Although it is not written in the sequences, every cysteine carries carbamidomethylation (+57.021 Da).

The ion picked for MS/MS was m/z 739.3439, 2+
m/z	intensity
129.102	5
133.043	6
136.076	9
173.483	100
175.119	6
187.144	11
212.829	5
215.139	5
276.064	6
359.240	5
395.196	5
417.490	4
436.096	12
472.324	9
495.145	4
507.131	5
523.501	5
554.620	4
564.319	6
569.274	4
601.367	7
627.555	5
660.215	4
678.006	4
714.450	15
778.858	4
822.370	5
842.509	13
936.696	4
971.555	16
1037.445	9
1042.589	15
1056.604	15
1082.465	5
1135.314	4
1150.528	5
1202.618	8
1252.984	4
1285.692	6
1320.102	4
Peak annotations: 175.119 y1 | 359.240 y3 | 472.324 y4 | 601.367 y5 | 714.450 y6 | 842.509 y7 | 971.555 y8 | 1042.589 y9 | 1202.618 y10 | 276.064 b2 | 436.096 b3 | 507.131 b4 | 133.043 a1
Top candidate: CDCAEQLELALR
Reliability: 99%
Modifications: only the fixed ones
Elemental formula: C59H100N18O22S2
Theoretical neutral mass: 1476.6701 Da
Error: +2.1 ppm
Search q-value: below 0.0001
Protein: GTP cyclohydrolase II (CHLRE_09g393900v5, A0A2K3DDB1)
Protein positions: 149-160
Protein's organism: Chlamydomonas reinhardtii
Residues the ladder does not order: C1-D2, A10-L11

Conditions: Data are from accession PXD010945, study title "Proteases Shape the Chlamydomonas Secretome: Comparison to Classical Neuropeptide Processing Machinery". organism=Chlamydomonas reinhardtii. Sample conditions: material: soluble secretome of mating gametes; extract: SDS-PAGE gel slice, tryptic digest. Digestion protease: trypsin. Which instrument and fragmentation? Orbitrap Fusion and HCD.